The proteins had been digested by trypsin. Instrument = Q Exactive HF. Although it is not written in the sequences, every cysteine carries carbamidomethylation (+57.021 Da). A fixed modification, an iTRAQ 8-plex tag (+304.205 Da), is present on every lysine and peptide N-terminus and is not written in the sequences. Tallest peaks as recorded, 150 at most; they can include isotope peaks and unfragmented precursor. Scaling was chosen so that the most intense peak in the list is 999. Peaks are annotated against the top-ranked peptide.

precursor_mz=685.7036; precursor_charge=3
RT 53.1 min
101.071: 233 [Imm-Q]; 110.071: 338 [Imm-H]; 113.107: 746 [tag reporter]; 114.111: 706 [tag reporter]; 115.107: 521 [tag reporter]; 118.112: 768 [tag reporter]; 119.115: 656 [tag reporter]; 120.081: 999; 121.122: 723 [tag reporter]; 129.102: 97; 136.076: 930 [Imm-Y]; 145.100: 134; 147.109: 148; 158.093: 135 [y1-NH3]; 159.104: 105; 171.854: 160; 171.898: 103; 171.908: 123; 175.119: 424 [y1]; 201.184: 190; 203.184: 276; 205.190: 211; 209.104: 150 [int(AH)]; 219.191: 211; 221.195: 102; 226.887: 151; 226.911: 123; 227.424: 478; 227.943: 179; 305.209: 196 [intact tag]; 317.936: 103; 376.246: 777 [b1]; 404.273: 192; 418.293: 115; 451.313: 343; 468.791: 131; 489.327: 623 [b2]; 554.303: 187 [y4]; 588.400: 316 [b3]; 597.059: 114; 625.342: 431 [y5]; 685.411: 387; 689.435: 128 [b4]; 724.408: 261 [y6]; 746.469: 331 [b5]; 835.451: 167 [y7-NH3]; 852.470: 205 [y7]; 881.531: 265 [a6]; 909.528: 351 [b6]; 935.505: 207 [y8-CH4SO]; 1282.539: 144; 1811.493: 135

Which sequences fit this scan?
ALVTGYFM[Oxidation]QVAHLER (near certain)

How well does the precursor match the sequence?
Taking 685.7048 as the calculated m/z, the error equals -1.8 ppm.

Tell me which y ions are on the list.
y1, y4, y5, y6 and y7.

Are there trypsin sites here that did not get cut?
The peptide contains none.